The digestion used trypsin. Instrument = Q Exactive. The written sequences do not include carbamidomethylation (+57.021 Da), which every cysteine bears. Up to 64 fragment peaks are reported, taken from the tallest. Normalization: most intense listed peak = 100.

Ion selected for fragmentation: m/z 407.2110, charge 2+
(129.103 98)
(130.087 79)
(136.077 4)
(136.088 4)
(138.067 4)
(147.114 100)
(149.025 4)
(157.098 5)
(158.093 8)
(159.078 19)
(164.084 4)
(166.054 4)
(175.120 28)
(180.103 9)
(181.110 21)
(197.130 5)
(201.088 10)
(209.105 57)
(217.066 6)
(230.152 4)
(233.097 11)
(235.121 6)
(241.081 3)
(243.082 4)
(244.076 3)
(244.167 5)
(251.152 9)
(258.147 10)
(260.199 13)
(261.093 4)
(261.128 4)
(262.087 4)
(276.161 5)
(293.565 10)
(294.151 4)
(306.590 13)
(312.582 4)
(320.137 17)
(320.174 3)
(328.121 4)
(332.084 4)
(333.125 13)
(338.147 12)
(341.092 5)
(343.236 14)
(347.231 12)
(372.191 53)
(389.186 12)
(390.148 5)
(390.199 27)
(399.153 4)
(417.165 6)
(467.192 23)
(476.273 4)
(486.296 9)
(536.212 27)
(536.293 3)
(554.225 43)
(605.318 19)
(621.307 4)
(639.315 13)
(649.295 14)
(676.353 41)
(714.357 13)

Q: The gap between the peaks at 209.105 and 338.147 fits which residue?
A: Difference 129.042, in line with glutamate (E) (residue mass 129.043).

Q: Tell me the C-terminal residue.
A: The residue is lysine (K).

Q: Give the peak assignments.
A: y1 (147.114); y1-H2O (129.103); y1-NH3 (130.087); b2 (209.105); b5 (554.225); y6 (676.353); b5-H2O (536.212); b4 (467.192); a2 (181.110); y5 (605.318); b3-H2O (320.137); b6-H2O (649.295); y2 (260.199); b3 (338.147); y3 (347.231); AE internal (201.088); AEES internal (417.165); y4 (476.273)

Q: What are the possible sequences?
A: HAEESLK
Certainty: 99%